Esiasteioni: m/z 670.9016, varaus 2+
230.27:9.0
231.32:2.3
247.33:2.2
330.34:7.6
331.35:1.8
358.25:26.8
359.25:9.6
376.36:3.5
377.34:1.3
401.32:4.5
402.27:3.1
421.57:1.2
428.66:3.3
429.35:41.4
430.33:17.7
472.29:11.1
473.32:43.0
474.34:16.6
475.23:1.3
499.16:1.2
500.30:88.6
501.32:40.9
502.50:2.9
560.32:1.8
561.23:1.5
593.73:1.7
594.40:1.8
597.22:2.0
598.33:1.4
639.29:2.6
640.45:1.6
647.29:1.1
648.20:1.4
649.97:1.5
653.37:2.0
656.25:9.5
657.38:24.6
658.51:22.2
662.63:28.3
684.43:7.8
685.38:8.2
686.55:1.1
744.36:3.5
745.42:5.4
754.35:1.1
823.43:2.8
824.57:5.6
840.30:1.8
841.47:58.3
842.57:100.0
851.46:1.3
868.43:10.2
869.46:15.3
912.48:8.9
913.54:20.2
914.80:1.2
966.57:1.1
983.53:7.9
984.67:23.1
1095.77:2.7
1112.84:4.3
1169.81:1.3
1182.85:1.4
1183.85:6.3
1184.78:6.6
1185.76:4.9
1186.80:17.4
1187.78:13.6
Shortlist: {"(tmt)-QAAPSPSPK(tmt)": 0.99}
Formula: C54[13C]8H103N13[15N]2O17 | Theoretical neutral mass: 1339.7865 Da | Precursor mass error: +1.6 ppm | Source protein: C2H2-type domain-containing protein (PAPYR_4384, A0ABQ8UMF1) | Position in protein: 274-282 | Taxon: Paratrimastix pyriformis | Neutral mass: 1339.789 Da | Order not shown by the fragments: none
What each peak is:
500.30  b3
841.47  y6
473.32  y2
429.35  b2
662.63  prec-17^2
358.25  b1
657.38  y4
474.34  y2 isotope
472.29  a3
868.43  b7
912.48  y7
983.53  y8
684.43  b5
330.34  a1
824.57  y6-17
401.32  a2
744.36  y5
376.36  y1
823.43  y6-18
639.29  y4-18
560.32  y3
377.34  y1 isotope

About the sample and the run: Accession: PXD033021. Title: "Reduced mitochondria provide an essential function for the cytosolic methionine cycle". The material is from Paratrimastix pyriformis. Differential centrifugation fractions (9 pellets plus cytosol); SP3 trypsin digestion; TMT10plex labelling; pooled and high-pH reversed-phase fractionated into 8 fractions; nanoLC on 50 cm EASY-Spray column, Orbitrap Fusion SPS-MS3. Recorded for this sample: material: cells; tmt channels: differential centrifugation subcellular fractions (LOPIT). Digestion was done with trypsin. The instrument was Orbitrap Fusion, and the fragmentation method was CID. MS2 resolution: low (0.5 m/z tolerance).